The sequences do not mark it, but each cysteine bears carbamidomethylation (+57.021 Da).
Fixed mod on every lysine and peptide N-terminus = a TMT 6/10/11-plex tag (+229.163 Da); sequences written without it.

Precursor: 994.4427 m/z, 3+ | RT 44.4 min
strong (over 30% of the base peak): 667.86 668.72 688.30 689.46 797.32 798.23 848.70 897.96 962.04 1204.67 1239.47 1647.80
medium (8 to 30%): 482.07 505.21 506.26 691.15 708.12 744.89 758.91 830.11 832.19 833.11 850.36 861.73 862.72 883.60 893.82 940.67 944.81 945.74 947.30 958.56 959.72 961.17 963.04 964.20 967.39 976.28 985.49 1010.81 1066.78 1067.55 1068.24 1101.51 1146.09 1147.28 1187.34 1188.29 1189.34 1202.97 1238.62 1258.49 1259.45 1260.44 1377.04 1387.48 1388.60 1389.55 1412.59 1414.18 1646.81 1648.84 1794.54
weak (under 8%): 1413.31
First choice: CDGERDCPDGSDEAPEICPQSK via the M+1 peak
ID confidence: 90%
Modified residues: only the fixed ones
Formula: C113[13C]8H192N32[15N]2O47S3
Calculated mass: 2979.3050 Da
Share of listed intensity explained: 36%
Taxon: Homo sapiens
Measured neutral mass: 2980.306 Da (M+1 peak)
Identified fragments: 667.86 b9++ | 797.32 b12++ | 688.30 y4 | 962.04 b6 | 1010.81 b16++ | 505.21 b2 | 963.04 b6 iso1 | 1187.34 y8 | 1147.28 b18++ | 861.73 b13++ | 1238.62 y20++ | 1646.81 y13 | 1388.60 y10 iso1 | 1258.49 y9 | 1387.48 y10 | 1066.78 b17++ | 506.26 b2 iso1 | 945.74 b15++ | 691.15 b4

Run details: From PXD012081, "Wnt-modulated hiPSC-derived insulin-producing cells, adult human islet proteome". Species sampled: Homo sapiens. Sample conditions: run type: fraction series; material: hiPSC-derived pancreatic endocrine cells and adult pancreatic islets (mixed in TMT pool); extract: basic pH reversed-phase peptide fraction. The proteins underwent trypsin digestion. Peptides were fragmented with CID and the spectra were recorded on Orbitrap Fusion. Low-resolution MS/MS; allow 0.5 m/z on fragment masses.